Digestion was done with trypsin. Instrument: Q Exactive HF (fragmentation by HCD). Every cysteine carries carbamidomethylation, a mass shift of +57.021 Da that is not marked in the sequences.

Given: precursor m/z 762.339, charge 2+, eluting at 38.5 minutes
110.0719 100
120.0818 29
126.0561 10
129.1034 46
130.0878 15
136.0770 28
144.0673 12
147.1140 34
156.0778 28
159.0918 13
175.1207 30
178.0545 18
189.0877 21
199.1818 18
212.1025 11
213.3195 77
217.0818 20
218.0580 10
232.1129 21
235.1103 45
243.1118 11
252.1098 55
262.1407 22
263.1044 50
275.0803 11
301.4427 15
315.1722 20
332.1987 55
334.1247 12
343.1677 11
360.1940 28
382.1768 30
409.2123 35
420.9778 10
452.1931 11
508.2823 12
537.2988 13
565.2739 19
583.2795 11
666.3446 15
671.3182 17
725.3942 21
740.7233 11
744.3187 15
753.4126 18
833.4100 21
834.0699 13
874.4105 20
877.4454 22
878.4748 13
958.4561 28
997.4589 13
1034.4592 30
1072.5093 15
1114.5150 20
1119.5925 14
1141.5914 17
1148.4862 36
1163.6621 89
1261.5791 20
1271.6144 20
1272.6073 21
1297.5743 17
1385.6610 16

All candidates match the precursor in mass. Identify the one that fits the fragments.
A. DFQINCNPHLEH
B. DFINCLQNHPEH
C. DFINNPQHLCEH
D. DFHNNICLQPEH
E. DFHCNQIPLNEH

The answer is B.

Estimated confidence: 99%
Peak identities:
110.0719 immonium H
263.1044 b2
235.1103 a2
1148.4862 y9
382.1768 y3
1034.4592 y8
120.0818 immonium F
156.0778 y1
874.4105 y7
1261.5791 y10
744.3187 y6-NH3